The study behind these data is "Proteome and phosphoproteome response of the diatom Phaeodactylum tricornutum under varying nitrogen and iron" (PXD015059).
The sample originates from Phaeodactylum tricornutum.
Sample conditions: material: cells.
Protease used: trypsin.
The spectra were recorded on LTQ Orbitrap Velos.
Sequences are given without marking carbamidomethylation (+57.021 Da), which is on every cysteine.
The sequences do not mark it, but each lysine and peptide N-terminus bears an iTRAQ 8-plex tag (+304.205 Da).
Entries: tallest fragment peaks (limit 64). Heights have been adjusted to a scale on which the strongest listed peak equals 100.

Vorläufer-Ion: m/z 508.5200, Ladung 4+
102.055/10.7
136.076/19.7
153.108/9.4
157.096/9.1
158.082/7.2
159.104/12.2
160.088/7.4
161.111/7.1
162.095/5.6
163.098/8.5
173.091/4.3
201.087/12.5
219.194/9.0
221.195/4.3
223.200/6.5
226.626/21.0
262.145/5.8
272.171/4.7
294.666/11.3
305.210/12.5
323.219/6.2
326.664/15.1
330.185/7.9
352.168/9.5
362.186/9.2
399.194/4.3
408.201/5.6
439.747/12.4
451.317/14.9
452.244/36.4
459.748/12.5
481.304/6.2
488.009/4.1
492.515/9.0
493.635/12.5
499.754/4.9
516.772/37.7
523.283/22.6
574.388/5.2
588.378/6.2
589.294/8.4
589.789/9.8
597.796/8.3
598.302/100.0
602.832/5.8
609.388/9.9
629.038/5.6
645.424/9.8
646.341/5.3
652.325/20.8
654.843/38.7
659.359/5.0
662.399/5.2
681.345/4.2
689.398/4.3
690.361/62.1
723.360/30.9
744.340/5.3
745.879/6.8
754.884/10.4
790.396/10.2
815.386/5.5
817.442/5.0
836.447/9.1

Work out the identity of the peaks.
102.055 imm. E, 136.076 imm. Y, 173.091 int(AE-CO), 201.087 int(AE), 305.210 cleaved tag, 451.317 y1, 452.244 b1, 459.748 y5++, 492.515 parent-CH4SO++++, 516.772 y6++, 523.283 b2, 588.378 y2, 589.294 y7-H2O++, 589.789 y7-NH3++, 598.302 y7++, 652.325 b3, 654.843 y8++, 659.359 b4-CH4SO, 690.361 y9++, 723.360 b4, 745.879 y10-H2O++, 754.884 y10++, 790.396 y11++, 817.442 y4, 836.447 b5

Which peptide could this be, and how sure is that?
M(ox)AEALYNTNDHK, probability 90%

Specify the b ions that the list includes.
b1, b2, b3, b4 and b5.

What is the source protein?
Transketolase (PTTT1_LOCUS46362, A0A8J9SVE5), residues 151 to 162.